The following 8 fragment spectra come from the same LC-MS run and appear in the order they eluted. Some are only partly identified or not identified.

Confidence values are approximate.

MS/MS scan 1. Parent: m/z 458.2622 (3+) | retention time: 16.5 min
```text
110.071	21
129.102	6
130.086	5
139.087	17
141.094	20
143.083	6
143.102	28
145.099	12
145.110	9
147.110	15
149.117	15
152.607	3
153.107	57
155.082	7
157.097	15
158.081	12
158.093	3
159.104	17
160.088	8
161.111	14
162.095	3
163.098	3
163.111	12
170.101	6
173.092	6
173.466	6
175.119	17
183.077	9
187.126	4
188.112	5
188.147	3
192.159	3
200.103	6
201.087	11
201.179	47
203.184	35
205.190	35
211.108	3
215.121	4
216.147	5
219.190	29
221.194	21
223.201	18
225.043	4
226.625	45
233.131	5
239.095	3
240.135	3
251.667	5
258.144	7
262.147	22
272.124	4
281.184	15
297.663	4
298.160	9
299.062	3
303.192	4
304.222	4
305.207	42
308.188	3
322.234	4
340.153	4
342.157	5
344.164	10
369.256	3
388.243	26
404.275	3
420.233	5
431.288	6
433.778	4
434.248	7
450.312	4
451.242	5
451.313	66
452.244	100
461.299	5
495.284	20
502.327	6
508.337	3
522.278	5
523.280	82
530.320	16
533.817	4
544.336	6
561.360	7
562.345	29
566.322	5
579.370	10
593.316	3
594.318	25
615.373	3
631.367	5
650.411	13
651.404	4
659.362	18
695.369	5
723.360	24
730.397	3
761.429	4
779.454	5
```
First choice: [+304.2054]-M[+15.9949]AAEAQK[+304.2054], 0.99
Theoretical neutral mass: 1371.7642 Da
Residues the ladder does not order: none
Explained peaks: int(AAE) = 272.124, y_1 = 451.313, b_1 = 452.244, a_2 = 495.284, b_2 = 523.280, b_3-CH4SO = 530.320, y_2-H2O = 561.360, y_2-NH3 = 562.345, a_3 = 566.322, y_2 = 579.370, b_3 = 594.318, y_3 = 650.411, b_4-CH4SO = 659.362, a_4 = 695.369, b_4 = 723.360, b_5-CH4SO = 730.397, y_4-H2O = 761.429, y_4 = 779.454

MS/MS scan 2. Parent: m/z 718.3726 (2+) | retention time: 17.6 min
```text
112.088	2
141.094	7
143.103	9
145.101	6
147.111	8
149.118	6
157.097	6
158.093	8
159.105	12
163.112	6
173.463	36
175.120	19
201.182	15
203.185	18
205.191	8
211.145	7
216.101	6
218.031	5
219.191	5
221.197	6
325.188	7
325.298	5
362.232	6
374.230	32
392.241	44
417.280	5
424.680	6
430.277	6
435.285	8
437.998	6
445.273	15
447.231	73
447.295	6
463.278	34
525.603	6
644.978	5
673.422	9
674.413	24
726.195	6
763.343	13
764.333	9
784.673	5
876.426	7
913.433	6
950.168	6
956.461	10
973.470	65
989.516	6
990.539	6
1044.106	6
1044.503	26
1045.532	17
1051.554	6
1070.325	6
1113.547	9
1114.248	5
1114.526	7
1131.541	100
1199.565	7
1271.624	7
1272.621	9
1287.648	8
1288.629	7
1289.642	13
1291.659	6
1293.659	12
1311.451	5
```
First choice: [+304.2054]-SAPINSDSQGR, 0.85
Theoretical neutral mass: 1434.7370 Da
Residues the ladder does not order: N5-D7, S8-G10
Explained peaks: Imm-R-NH3 = 112.088, y_1-NH3 = 158.093, y_1 = 175.120, int(PIN) = 325.188, b_1 = 392.241, a_2 = 435.285, b_2-H2O = 445.273, y_4 = 447.231, b_2 = 463.278, b_4 = 673.422, y_7 = 763.343, y_8 = 876.426, y_9-NH3 = 956.461, y_9 = 973.470, b_7 = 989.516, y_10 = 1044.503

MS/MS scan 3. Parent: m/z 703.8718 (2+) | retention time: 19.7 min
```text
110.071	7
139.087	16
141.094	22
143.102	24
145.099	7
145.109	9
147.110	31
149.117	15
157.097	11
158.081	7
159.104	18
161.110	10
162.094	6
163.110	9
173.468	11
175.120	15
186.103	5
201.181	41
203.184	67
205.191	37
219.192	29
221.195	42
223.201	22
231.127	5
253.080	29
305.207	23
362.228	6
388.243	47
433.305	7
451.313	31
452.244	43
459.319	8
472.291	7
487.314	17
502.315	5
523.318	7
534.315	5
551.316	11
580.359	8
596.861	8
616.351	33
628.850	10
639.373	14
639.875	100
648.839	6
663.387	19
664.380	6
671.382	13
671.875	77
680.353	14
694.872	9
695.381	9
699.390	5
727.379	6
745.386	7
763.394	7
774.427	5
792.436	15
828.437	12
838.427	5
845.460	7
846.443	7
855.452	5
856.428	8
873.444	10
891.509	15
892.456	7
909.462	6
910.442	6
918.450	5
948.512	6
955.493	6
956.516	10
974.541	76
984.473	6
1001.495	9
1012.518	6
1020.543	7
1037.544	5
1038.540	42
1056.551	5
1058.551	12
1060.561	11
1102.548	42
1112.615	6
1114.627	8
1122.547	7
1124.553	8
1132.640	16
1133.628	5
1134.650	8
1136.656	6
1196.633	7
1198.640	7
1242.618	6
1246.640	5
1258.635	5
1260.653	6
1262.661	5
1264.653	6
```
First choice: [+304.2054]-TQQEGSPISR, 0.80
Explained peaks: y_1 = 175.120, y_4 = 472.291, b_2 = 534.315, y_6 = 616.351, precursor-H2O++ = 694.872, precursor-NH3++ = 695.381, y_7-H2O = 727.379, y_7 = 745.386, y_8-NH3 = 856.428, y_8 = 873.444, b_6-NH3 = 918.450, y_9-NH3 = 984.473, y_9 = 1001.495

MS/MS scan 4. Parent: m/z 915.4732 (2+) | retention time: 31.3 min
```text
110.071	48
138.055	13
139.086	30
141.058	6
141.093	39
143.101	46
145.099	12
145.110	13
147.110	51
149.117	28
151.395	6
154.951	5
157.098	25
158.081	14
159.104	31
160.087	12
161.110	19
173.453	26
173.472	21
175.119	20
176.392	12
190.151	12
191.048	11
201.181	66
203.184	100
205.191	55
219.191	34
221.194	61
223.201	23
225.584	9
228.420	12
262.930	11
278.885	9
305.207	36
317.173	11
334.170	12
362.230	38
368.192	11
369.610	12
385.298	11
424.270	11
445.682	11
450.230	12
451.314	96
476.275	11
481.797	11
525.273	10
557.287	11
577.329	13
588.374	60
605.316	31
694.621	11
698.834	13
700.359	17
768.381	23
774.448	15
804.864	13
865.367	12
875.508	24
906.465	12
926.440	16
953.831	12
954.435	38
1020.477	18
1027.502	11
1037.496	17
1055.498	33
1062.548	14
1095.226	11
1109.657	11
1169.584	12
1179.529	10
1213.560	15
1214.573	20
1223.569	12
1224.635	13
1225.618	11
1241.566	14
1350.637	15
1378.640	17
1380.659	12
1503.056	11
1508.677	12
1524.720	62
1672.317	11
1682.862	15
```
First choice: unknown

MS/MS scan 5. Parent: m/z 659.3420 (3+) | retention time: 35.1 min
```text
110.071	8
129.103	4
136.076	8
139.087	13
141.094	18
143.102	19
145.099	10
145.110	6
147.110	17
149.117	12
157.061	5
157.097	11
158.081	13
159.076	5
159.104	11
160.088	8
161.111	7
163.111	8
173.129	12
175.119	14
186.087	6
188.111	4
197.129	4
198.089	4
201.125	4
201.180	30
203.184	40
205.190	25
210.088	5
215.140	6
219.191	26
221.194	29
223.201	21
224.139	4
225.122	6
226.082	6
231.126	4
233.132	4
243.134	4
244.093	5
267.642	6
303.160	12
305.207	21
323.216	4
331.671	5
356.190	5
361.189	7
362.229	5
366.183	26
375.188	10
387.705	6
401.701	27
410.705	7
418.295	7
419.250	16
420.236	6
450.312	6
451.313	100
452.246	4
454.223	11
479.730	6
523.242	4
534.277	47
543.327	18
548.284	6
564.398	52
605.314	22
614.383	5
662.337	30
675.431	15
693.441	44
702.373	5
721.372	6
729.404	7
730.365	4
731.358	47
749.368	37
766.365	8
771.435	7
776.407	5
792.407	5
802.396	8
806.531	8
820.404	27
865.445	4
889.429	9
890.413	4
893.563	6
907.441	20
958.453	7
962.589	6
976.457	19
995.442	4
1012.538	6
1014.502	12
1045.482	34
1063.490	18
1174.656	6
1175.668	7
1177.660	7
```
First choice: [+304.2054]-DNASGASSLQVPADLAR, 0.65 or [+304.2054]-DNAGSASSLQVPADLAR, 0.10
The peaks leave doubt about the order of one residue pair.
Explained peaks (top candidate): y_1 = 175.119, b_1 = 420.236, b_2 = 534.277, b_3 = 605.314, a_5 = 721.372, b_5-H2O = 731.358, b_5 = 749.368, a_6 = 792.407, b_6-H2O = 802.396, b_6 = 820.404, b_7-H2O = 889.429, b_7-NH3 = 890.413, b_7 = 907.441, b_8-H2O = 976.457

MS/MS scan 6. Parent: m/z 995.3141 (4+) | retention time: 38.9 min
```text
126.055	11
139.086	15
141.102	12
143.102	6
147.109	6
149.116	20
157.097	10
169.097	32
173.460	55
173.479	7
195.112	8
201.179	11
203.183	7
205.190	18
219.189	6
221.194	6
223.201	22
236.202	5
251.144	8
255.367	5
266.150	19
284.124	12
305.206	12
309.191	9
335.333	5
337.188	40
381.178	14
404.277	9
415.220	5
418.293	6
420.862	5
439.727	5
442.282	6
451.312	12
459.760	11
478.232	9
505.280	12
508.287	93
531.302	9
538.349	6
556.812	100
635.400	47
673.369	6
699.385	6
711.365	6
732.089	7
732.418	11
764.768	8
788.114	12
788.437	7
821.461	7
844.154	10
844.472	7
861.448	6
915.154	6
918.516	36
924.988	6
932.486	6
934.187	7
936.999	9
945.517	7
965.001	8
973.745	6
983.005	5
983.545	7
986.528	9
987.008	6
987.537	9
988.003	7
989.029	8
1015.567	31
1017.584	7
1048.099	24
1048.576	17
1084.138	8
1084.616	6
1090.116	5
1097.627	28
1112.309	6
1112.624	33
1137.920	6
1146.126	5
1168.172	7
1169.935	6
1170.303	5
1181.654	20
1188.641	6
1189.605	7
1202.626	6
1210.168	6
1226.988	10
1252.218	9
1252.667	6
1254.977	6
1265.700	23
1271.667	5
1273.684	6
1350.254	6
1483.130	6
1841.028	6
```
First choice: [+304.2054]-PEPTK[+304.2054]K[+304.2054]EENEVPAPAPAPAPPPGEPSK[+304.2054], 0.98
Theoretical neutral mass: 3977.2185 Da
Residues the ladder does not order: P1-E2, P3-E10, P14-A15, P16-A19, G23-E24
Explained peaks: int(PA-CO) = 141.102, int(PA) = 169.097, int(PP) = 195.112, int(PAP) = 266.150, int(PGE) = 284.124, int(PAPA) = 337.188, int(PPGE) = 381.178, y_1 = 451.312, y_6++ = 459.760, y_7++ = 508.287, b_2 = 531.302, y_2 = 538.349, y_8++ = 556.812, y_3 = 635.400, b_11+++ = 732.089, b_11+++ 13C = 732.418, b_13+++ = 788.114, y_5 = 821.461, b_15+++ = 844.154, y_15++ = 844.472, y_6 = 918.516, y_7 = 1015.567, b_10++ = 1048.099, b_11++ = 1097.627, y_8 = 1112.624, b_13++ = 1181.654, b_15++ = 1265.700

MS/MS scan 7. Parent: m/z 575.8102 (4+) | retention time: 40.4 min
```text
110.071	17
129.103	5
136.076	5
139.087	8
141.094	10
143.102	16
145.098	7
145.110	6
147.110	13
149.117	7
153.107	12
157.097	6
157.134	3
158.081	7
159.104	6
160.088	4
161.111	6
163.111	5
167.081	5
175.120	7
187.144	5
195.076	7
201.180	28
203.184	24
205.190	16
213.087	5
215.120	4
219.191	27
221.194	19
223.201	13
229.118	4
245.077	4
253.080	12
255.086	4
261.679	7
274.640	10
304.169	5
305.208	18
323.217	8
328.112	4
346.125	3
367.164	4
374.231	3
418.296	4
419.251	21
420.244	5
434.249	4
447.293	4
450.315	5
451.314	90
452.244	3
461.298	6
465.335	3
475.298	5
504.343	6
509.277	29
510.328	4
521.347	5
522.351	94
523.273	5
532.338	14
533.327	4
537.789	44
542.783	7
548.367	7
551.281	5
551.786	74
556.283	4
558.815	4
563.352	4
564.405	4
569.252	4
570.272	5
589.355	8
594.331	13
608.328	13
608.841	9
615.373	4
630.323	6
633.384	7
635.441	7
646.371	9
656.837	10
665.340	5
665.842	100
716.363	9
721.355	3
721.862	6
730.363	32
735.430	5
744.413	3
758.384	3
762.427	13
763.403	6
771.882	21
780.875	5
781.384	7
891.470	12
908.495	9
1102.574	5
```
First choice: not identified

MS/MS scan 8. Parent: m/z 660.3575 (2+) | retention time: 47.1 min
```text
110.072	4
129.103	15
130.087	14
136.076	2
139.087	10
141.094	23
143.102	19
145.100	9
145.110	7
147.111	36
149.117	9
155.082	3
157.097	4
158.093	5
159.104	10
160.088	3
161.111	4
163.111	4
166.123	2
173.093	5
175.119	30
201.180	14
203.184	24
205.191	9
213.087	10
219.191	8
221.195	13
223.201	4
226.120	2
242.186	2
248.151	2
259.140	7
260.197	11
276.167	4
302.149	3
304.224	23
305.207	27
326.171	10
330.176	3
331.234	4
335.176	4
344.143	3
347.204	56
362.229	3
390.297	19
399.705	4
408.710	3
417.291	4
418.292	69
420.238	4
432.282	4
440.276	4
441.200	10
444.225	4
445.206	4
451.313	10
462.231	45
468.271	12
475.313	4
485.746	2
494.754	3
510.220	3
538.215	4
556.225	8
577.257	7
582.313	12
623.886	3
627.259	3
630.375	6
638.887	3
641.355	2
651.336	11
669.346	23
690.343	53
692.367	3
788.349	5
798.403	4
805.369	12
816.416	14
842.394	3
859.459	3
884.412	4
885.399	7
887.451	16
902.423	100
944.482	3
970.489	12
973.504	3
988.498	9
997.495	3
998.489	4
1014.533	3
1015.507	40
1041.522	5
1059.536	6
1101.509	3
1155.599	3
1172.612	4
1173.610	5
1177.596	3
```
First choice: [+304.2054]-LPDLDDATR, 0.99
Theoretical neutral mass: 1318.7035 Da
Residues the ladder does not order: none
Explained peaks: int(AT-H2O) = 155.082, y_1-NH3 = 158.093, int(AT) = 173.093, y_1 = 175.119, int(PD) = 213.087, y_2-NH3 = 259.140, y_2 = 276.167, int(PDL) = 326.171, y_3-NH3 = 330.176, int(DLD) = 344.143, y_3 = 347.204, b_1 = 418.292, int(PDLD) = 441.200, y_4-H2O = 444.225, y_4-NH3 = 445.206, y_4 = 462.231, int(PDLDD) = 556.225, y_5 = 577.257, int(PDLDDA) = 627.259, b_3 = 630.375, y_6 = 690.343, y_7-NH3 = 788.349, y_7 = 805.369, y_8-H2O = 884.412, y_8-NH3 = 885.399, y_8 = 902.423

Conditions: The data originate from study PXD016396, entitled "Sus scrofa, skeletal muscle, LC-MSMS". Biological source: Sus scrofa domesticus. Sample conditions: run type: fraction series; strain: Duroc x Landrace x Large White crossbred; material: longissimus dorsi skeletal muscle; multiplexed diets: control (1.31% lysine), lysine deficiency (0.83% lysine), lysine rescue, pooled reference; fraction: 8. Enzyme used for proteolysis: trypsin. Mass spectrometer: Orbitrap Fusion. Fragmentation method: HCD.